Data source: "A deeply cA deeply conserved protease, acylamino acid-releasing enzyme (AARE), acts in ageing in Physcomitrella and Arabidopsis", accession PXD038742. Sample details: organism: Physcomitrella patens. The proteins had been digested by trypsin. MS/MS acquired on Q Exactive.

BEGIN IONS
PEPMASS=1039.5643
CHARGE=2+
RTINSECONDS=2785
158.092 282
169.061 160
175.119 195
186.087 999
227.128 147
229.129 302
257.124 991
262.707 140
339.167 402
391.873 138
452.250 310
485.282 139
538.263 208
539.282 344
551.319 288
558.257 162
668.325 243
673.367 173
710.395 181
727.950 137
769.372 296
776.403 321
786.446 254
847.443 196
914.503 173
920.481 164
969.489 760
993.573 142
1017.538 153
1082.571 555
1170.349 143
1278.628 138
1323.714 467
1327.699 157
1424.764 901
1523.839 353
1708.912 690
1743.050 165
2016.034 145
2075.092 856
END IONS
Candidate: NAAIGGAVTGAILSLTESGFTK
Match probability: 0.99
Mods: none
Elemental formula: C91H152N24O31
Theoretical neutral mass: 2077.1055 Da
Intensity explained: 61%
Observed mass: 2077.114 Da
Identified fragments: 452.250 [y4] | 539.282 [y5] | 668.325 [y6] | 769.372 [y7] | 969.489 [y9] | 1082.571 [y10] | 1323.714 [y13] | 1424.764 [y14] | 1523.839 [y15] | 1708.912 [y18] | 186.087 [b2] | 257.124 [b3] | 169.061 [b2-NH3] | 538.263 [b7-NH3] | 158.092 [a2] | 229.129 [a3]